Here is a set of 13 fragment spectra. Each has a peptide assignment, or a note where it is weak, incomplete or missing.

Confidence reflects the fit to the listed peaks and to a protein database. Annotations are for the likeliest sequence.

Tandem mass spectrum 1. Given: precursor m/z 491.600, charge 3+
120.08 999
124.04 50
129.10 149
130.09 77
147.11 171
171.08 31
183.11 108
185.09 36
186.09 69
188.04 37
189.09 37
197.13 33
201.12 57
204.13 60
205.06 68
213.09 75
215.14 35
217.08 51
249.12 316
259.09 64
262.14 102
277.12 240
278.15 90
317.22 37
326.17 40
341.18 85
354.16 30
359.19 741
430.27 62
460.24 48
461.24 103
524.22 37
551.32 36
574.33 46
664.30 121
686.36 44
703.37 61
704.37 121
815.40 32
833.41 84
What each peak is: 147.11 = y1+ +K, 430.27 = y4+ +PVS, 129.10 = y1-H2O+, 130.09 = y1-NH3+, 201.12 = a2+
Putative peptide: EVSEEEIVKPVSK
ID confidence: uncertain, 60%
Other contenders: none close

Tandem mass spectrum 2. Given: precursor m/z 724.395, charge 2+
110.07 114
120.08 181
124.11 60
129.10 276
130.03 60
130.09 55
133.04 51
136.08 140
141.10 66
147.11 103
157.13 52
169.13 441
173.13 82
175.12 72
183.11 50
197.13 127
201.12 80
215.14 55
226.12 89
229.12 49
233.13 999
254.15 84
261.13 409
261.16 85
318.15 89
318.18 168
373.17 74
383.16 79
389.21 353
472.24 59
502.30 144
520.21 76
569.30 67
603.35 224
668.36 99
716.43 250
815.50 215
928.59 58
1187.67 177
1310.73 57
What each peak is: 147.11 = y1+ +K, 261.16 = y2+ +N, 318.18 = y3+ +G, 389.21 = y4+ +A, 502.30 = y5+ +I, 603.35 = y6+ +T, 716.43 = y7+ +L, 815.50 = y8+ +V, 928.59 = y9+ +I, 1187.67 = y12+ +GSD, 261.13 = b2+ +M[+15.9949]L, 318.15 = b3+ +G, 520.21 = b5+ +SD, 129.10 = y1-H2O+, 130.09 = y1-NH3+, 197.13 = b2-CH4SO+, 254.15 = b3-CH4SO+, 569.30 = b6-CH4SO+, 668.36 = b7-CH4SO+, 233.13 = a2+, 201.12 = internal DI-CO, 215.14 = internal LT, 229.12 = internal DI, 373.17 = internal LGSD
Putative peptide: M[+15.9949]LGSDIVLTIAGNK
ID confidence: secure, 99%
Other contenders: none close
Modified residues: oxidation on M1; Calculated monoisotopic mass: 1446.7752 Da

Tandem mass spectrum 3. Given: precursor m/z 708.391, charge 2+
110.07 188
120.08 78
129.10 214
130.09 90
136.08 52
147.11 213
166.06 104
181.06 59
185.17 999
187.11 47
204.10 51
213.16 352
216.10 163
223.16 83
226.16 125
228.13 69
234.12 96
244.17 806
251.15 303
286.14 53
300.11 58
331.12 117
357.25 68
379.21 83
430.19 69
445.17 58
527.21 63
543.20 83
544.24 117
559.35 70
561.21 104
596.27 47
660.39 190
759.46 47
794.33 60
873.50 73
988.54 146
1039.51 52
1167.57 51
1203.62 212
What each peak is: 147.11 = y1+ +K, 244.17 = y2+ +P, 357.25 = y3+ +I, 559.35 = y5+ +TT, 660.39 = y6+ +T, 759.46 = y7+ +V, 873.50 = y8+ +N, 988.54 = y9+ +D, 1203.62 = y11+ +SQ, 213.16 = b2+ +IV, 129.10 = y1-H2O+, 130.09 = y1-NH3+, 226.16 = y2-H2O+, 185.17 = a2+, 187.11 = internal VS, 216.10 = internal SQ, 331.12 = internal SQD, 430.19 = internal VSQD, 445.17 = internal SQDN
Putative peptide: IVSQDNVTTTIPK
ID confidence: secure, 99%
Other contenders: none close
Modified residues: none; Calculated monoisotopic mass: 1414.7668 Da

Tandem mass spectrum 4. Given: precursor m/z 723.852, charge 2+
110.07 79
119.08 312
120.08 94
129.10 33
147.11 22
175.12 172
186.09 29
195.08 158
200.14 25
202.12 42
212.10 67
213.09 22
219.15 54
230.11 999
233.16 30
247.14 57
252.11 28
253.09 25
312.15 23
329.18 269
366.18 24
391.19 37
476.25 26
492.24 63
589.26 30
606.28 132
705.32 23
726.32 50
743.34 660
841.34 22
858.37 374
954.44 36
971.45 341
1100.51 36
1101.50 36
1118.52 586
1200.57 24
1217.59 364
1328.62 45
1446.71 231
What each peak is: 175.12 = y1+ +R, 391.19 = y3+ +SE, 492.24 = y4+ +T, 606.28 = y5+ +N, 743.34 = y6+ +H, 858.37 = y7+ +D, 971.45 = y8+ +L, 1118.52 = y9+ +F, 1217.59 = y10+ +V, 230.11 = b2+ +TQ, 329.18 = b3+ +V, 476.25 = b4+ +F, 589.26 = y5-NH3+, 726.32 = y6-NH3+, 841.34 = y7-NH3+, 1100.51 = y9-H2O+, 1101.50 = y9-NH3+, 1200.57 = y10-NH3+, 1328.62 = y11-NH3+, 212.10 = b2-H2O+, 213.09 = b2-NH3+, 312.15 = b3-NH3+, 202.12 = a2+, 1446.71 = p+, 219.15 = internal VF-CO, 247.14 = internal VF, 252.11 = internal HN, 253.09 = internal DH, 366.18 = internal LDH, 110.07 = imm(H), 120.08 = imm(F)
Putative peptide: TQVFLDHNTSER
ID confidence: secure, 99%
Other contenders: none close
Modified residues: none; Calculated monoisotopic mass: 1445.6899 Da

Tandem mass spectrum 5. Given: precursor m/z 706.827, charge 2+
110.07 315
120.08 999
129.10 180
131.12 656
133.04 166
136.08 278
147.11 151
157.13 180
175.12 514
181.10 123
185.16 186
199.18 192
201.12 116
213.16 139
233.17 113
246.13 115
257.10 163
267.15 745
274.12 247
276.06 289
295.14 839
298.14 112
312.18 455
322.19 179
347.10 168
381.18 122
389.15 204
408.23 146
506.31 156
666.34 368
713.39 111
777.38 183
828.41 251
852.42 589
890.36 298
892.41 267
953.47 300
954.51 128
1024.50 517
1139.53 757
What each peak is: 175.12 = y1+ +R, 322.19 = y2+ +F, 506.31 = y4+ +AI, 666.34 = y5+ +C[+57.0215], 852.42 = y6+ +W, 953.47 = y7+ +T, 1024.50 = y8+ +A, 1139.53 = y9+ +D, 274.12 = b2+ +LC[+57.0215], 389.15 = b3+ +D, 246.13 = a2+, 276.06 = internal C[+57.0215]D, 347.10 = internal C[+57.0215]DA, 120.08 = imm(F), 133.04 = imm(C(cam))
Putative peptide: LC[+57.0215]DATWC[+57.0215]AIFR
ID confidence: secure, 99%
Other contenders: none close
Modified residues: carbamidomethylation on C2 and carbamidomethylation on C7; Calculated monoisotopic mass: 1411.6377 Da

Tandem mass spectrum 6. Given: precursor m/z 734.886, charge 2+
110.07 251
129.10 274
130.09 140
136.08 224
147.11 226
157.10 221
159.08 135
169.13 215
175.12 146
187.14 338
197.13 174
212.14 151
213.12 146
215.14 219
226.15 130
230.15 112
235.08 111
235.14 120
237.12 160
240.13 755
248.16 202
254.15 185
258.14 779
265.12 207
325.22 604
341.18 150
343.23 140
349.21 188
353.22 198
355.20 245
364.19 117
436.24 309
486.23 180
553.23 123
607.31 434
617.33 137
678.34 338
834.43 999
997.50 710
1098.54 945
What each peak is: 147.11 = y1+ +K, 248.16 = y2+ +T, 349.21 = y3+ +T, 436.24 = y4+ +S, 607.31 = y6+ +GN, 678.34 = y7+ +A, 834.43 = y9+ +VG, 997.50 = y10+ +Y, 1098.54 = y11+ +T, 157.10 = b2+ +VG, 258.14 = b3+ +T, 130.09 = y1-NH3+, 240.13 = b3-H2O+, 353.22 = b4-H2O+, 617.33 = b6-H2O+, 129.10 = a2+, 230.15 = a3+, 159.08 = internal GT, 187.14 = internal TI-CO, 197.13 = internal TI-H2O, 215.14 = internal TI, 237.12 = internal TY-CO, 265.12 = internal TY, 364.19 = internal TYV, 136.08 = imm(Y)
Putative peptide: VGTITYVGAGNSTTK
ID confidence: secure, 99%
Other contenders: none close
Modified residues: none; Calculated monoisotopic mass: 1467.7569 Da

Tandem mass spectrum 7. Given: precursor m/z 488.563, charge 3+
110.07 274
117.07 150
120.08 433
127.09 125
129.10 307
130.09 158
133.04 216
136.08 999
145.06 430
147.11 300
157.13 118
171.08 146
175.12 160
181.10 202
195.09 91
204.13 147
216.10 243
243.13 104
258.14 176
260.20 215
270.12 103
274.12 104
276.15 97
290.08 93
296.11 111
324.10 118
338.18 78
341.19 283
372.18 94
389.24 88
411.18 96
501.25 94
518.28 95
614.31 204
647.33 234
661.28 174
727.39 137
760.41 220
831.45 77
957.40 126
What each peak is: 147.11 = y1+ +K, 204.13 = y2+ +G, 341.19 = y3+ +H, 614.31 = y5+ +C[+57.0215]I, 727.39 = y6+ +L, 324.10 = b2+ +YC[+57.0215], 129.10 = y1-H2O+, 130.09 = y1-NH3+, 411.18 = internal C[+57.0215]IH, 110.07 = imm(H), 133.04 = imm(C(cam)), 136.08 = imm(Y)
Putative peptide: YC[+57.0215]EANVLC[+57.0215]IHGK
ID confidence: secure, 99%
Other contenders: none close
Modified residues: carbamidomethylation on C2 and carbamidomethylation on C8; Calculated monoisotopic mass: 1462.6697 Da

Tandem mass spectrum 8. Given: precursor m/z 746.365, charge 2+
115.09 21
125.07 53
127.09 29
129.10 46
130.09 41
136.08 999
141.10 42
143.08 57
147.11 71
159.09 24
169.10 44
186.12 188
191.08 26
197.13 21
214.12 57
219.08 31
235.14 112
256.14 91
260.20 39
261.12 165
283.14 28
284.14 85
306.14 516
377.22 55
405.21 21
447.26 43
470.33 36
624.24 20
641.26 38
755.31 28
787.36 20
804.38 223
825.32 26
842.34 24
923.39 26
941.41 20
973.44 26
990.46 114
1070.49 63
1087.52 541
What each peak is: 147.11 = y1+ +K, 447.26 = y4+ +NSV, 804.38 = y8+, 990.46 = y9+ +W, 1087.52 = y10+ +P, 143.08 = b2+ +AA, 306.14 = b3+ +Y, 405.21 = b4+ +V, 129.10 = y1-H2O+, 130.09 = y1-NH3+, 787.36 = y8-NH3+, 973.44 = y9-NH3+, 1070.49 = y10-NH3+, 125.07 = b2-H2O+, 115.09 = a2+, 377.22 = a4+, 197.13 = internal VP, 256.14 = internal PW-CO, 284.14 = internal PW, 641.26 = internal PWGGNE, 136.08 = imm(Y), 159.09 = imm(W)
Putative peptide: AAYVPWGGNENSVK
ID confidence: secure, 99%
Other contenders: none close
Modified residues: none; Calculated monoisotopic mass: 1490.7154 Da

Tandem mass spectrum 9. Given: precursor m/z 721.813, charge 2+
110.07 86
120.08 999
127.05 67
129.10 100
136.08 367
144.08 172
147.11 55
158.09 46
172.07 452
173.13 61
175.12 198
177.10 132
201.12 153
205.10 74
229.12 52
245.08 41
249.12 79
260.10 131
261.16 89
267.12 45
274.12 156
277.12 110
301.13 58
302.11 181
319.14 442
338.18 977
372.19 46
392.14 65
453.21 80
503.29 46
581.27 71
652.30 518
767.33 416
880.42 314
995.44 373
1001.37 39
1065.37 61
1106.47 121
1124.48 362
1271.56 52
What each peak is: 175.12 = y1+ +R, 338.18 = y2+ +Y, 453.21 = y3+ +D, 581.27 = y4+ +Q, 652.30 = y5+ +A, 767.33 = y6+ +D, 880.42 = y7+ +L, 995.44 = y8+ +D, 1124.48 = y9+ +E, 1271.56 = y10+ +F, 172.07 = b2+ +NG, 319.14 = b3+ +F, 158.09 = y1-NH3+, 1106.47 = y9-H2O+, 301.13 = b3-H2O+, 302.11 = b3-NH3+, 144.08 = a2+, 177.10 = internal GF-CO, 201.12 = internal DL-CO, 205.10 = internal GF, 229.12 = internal DL, 245.08 = internal ED, 249.12 = internal FE-CO, 277.12 = internal FE, 392.14 = internal FED, 120.08 = imm(F), 136.08 = imm(Y)
Putative peptide: NGFEDLDAQDYR
ID confidence: secure, 99%
Other contenders: none close
Modified residues: none; Calculated monoisotopic mass: 1441.6110 Da

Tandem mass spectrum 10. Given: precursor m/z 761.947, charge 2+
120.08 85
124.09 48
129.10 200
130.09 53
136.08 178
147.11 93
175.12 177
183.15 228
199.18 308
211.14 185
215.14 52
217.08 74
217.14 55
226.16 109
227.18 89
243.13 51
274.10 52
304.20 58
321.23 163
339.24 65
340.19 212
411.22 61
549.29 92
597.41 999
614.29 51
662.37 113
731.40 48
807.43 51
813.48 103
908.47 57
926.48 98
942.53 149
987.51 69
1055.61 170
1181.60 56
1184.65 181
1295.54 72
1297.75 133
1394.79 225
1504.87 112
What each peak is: 175.12 = y1+ +R, 597.41 = y5+, 813.48 = y7+ +TD, 942.53 = y8+ +E, 1055.61 = y9+ +L, 1184.65 = y10+ +E, 1297.75 = y11+ +L, 1394.79 = y12+ +P, 226.16 = b2+ +KP, 339.24 = b3+ +L, 926.48 = b8+, 321.23 = b3-H2O+, 908.47 = b8-H2O+, 183.15 = internal PL-CO, 211.14 = internal PL, 215.14 = internal LE-CO, 217.08 = internal TD, 243.13 = internal LE, 340.19 = internal PLE
Putative peptide: KPLELETDPLVLR
ID confidence: secure, 99%
Other contenders: none close
Modified residues: none; Calculated monoisotopic mass: 1521.8766 Da

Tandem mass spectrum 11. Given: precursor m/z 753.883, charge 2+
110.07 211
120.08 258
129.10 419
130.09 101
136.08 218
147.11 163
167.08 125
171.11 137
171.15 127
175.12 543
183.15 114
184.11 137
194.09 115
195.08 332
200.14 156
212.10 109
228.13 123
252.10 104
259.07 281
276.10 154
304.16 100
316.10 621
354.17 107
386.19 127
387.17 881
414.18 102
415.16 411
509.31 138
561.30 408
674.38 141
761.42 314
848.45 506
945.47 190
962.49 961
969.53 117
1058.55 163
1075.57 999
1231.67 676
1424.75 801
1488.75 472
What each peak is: 175.12 = y1+ +R, 304.16 = y2+ +E, 561.30 = y5+ +GSL, 674.38 = y6+ +I, 761.42 = y7+ +S, 848.45 = y8+ +S, 962.49 = y9+ +N, 1075.57 = y10+ +L, 1231.67 = y12+ +GV, 276.10 = b2+ +QM[+15.9949], 945.47 = y9-NH3+, 1058.55 = y10-NH3+, 212.10 = b2-CH4SO+, 259.07 = b2-NH3+, 316.10 = b3-NH3+, 414.18 = b4-H2O+, 415.16 = b4-NH3+, 171.11 = internal IG, 200.14 = internal LN-CO, 228.13 = internal LN
Putative peptide: QM[+15.9949]GVLNSSIGSLER
ID confidence: secure, 99%
Other contenders: none close
Modified residues: oxidation on M2; Calculated monoisotopic mass: 1505.7508 Da

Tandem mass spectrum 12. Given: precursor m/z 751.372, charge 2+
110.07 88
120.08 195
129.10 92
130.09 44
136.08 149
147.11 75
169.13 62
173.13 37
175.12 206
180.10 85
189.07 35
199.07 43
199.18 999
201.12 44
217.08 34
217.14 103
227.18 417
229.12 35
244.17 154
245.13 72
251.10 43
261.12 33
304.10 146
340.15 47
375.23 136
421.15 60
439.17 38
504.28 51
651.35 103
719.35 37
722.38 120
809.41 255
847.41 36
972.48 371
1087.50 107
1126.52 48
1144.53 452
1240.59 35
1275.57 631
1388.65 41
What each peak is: 175.12 = y1+ +R, 375.23 = y3+ +SI, 504.28 = y4+ +E, 651.35 = y5+ +F, 722.38 = y6+ +A, 809.41 = y7+ +S, 972.48 = y8+ +Y, 1087.50 = y9+ +D, 1144.53 = y10+ +G, 1275.57 = y11+ +M, 1388.65 = y12+ +I, 227.18 = b2+ +II, 1126.52 = y10-H2O+, 199.18 = a2+, 173.13 = internal SI-CO, 189.07 = internal MG, 199.07 = internal ES-H2O, 201.12 = internal SI, 217.08 = internal ES, 217.14 = internal IM-CO, 245.13 = internal IM, 251.10 = internal YS, 304.10 = internal MGD, 120.08 = imm(F), 136.08 = imm(Y)
Putative peptide: IIMGDYSAFESIR
ID confidence: secure, 99%
Other contenders: none close
Modified residues: none; Calculated monoisotopic mass: 1500.7283 Da

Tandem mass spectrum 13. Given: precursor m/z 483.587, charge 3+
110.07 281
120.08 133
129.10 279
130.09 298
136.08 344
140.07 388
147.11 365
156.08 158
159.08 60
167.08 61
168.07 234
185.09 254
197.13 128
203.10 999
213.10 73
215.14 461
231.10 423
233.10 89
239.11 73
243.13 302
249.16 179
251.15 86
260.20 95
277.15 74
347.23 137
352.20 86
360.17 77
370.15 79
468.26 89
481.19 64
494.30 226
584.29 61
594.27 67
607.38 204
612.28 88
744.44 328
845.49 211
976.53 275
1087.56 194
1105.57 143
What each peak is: 147.11 = y1+ +K, 260.20 = y2+ +L, 347.23 = y3+ +S, 494.30 = y4+ +F, 607.38 = y5+ +L, 744.44 = y6+ +H, 845.49 = y7+ +T, 976.53 = y8+ +M, 1105.57 = y9+ +E, 231.10 = b2+ +TE, 129.10 = y1-H2O+, 130.09 = y1-NH3+, 1087.56 = y9-H2O+, 203.10 = a2+, 215.14 = internal EL-CO, 233.10 = internal MT, 239.11 = internal TH, 243.13 = internal EL, 251.15 = internal HL, 352.20 = internal THL, 370.15 = internal MTH, 110.07 = imm(H), 120.08 = imm(F)
Putative peptide: TELEMTHLFSLK
ID confidence: secure, 99%
Other contenders: none close
Modified residues: none; Calculated monoisotopic mass: 1447.7381 Da

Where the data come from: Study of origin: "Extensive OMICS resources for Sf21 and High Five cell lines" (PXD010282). Species in the dataset: Spodoptera frugiperda and Trichoplusia ni. Proteolysis: trypsin. Note that fragments of known charge are reported as if singly charged.